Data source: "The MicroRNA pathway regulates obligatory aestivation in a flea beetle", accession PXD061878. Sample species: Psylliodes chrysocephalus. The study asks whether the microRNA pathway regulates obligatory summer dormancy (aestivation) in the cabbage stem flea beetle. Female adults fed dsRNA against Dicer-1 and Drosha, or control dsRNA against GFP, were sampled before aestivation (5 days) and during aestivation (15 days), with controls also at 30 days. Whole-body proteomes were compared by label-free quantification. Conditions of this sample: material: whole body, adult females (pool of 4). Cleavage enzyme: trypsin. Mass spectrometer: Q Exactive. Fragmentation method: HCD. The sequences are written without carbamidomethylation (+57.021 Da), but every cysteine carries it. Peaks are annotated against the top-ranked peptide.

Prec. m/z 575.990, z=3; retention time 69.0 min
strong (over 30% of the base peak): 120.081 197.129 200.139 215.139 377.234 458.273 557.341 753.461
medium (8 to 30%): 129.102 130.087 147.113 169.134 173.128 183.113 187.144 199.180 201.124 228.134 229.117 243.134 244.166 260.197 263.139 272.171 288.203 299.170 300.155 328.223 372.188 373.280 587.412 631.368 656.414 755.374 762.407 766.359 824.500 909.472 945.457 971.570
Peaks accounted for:
mz,ion
120.081,imm. F
753.461,y(7)
557.341,y(5)
200.139,a(2)
377.234,y(7)^2
458.273,y(4)
197.129,internal PV
169.134,internal PV-28
228.134,b(2)
656.414,y(6)
299.170,b(3)
201.124,internal VE-28
229.117,internal VE
824.500,y(8)
971.570,y(9)
300.155,internal AVE
272.171,y(2)
Putative IDs: {"NIAVEVEFAPVVSVPR": 0.99}
Formula: C79H128N20O23; Calculated monoisotopic mass: 1724.9461 Da; Bonds covered: 9 of 15; Protein's organism: Psylliodes chrysocephalus; Neutral mass: 1724.948 Da